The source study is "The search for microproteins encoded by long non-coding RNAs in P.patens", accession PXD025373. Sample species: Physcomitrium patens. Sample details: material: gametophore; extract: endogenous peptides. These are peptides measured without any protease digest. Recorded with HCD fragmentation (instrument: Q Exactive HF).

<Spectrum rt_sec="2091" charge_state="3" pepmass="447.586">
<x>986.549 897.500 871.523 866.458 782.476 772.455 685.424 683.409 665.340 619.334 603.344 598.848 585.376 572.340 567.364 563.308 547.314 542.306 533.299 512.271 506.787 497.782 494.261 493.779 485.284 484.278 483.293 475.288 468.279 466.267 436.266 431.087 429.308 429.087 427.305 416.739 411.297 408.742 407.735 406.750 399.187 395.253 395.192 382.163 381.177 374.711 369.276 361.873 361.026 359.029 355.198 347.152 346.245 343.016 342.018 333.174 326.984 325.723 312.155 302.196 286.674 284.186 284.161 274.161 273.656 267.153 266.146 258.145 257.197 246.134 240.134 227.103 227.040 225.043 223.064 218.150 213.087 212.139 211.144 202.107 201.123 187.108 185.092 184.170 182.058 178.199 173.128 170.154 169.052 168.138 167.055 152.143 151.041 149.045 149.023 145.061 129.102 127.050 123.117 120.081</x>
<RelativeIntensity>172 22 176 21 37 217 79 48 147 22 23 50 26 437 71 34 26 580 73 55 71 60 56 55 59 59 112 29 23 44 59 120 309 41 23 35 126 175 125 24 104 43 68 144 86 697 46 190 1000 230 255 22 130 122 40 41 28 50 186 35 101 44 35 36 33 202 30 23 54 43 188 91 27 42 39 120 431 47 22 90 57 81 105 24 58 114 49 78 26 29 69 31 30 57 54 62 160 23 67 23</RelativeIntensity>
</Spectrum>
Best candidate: GSLPDVSLPEKKA - 99%
Modified residues: none
Formula: C59H101N15O20
Calculated mass: 1339.7347 Da
Intensity explained: 35%
Neutral mass: 1339.736 Da
Explained peaks: y10(2+) 542.306, y5 572.340, b4 355.198, y7 772.455, y10(3+) 361.873, b3-H2O 240.134, internal PDV 312.155, y8 871.523, y9 986.549, y3 346.245, y2 218.150, internal PEKK 483.293, internal PDVS 399.187, y5(2+) 286.674, y6 685.424, y10-H2O(2+) 533.299, b2 145.061, y8(2+) 436.266, y2-NH3 201.123, internal PDVSL 512.271, y9(2+) 493.779, y11(2+) 598.848, y4 475.288, b2-H2O 127.050, internal LPEK 468.279, b3 258.145, b9 866.458